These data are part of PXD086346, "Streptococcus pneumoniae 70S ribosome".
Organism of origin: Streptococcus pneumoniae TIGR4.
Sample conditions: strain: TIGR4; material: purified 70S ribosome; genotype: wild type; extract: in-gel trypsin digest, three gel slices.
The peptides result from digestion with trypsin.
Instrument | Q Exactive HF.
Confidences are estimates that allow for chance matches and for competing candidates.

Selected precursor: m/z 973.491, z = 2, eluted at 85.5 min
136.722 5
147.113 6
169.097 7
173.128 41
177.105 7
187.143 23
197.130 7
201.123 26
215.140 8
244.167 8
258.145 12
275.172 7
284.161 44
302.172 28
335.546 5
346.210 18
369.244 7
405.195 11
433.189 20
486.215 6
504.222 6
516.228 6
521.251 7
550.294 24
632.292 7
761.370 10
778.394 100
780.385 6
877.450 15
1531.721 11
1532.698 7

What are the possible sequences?
SITIGFDSTFVPMGFAQK
Probability: 99%

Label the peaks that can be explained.
y1	147.113
a2	173.128
IT-CO internal	187.143
b2	201.123
IT internal	215.140
y2-NH3	258.145
y2	275.172
b3-H2O	284.161
b3	302.172
y3	346.210
PMGF internal	433.189
y5	550.294
y7-NH3	761.370
y7	778.394
y8	877.450
y14	1531.721

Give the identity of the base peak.
Assignment for m/z 778.394: y7, i.e. the last 7 residues (PMGFAQK), charge 1+.

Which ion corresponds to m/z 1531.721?
The identity of the m/z 1531.721 peak is y14: the last 14 residues (GFDSTFVPMGFAQK), charge 1+.

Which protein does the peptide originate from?
Amino acid ABC transporter, amino acid-binding protein (aatB, A0A0H2UQY7), residues 40 to 57.